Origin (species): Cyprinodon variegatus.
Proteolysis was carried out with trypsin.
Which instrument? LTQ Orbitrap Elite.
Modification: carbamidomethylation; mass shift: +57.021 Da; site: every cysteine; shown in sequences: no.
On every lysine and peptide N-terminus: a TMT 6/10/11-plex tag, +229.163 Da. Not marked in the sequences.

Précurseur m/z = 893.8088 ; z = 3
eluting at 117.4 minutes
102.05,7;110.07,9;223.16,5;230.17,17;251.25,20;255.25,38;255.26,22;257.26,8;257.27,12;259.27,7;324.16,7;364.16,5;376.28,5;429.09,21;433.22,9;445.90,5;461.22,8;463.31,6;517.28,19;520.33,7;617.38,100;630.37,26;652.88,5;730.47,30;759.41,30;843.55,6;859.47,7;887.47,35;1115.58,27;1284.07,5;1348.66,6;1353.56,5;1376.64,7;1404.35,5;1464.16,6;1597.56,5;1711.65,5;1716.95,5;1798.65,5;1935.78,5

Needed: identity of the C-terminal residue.
Residue: lysine (K).

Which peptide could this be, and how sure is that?
GTELEQIDCTPPEHILPGSK (prob. 99%)

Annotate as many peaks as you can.
102.05,E immonium
110.07,H immonium
230.17,whole tag
324.16,PPE internal
364.16,PEH internal
376.28,y1
461.22,PPEH internal
463.31,y2
517.28,b3
520.33,y3
617.38,y4
630.37,b4
730.47,y5
759.41,b5
843.55,y6
859.47,a6
887.47,b6
1115.58,b8
1348.66,a10
1376.64,b10

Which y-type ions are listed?
y1, y2, y3, y4, y5 and y6.

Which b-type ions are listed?
b3, b4, b5, b6, b8 and b10.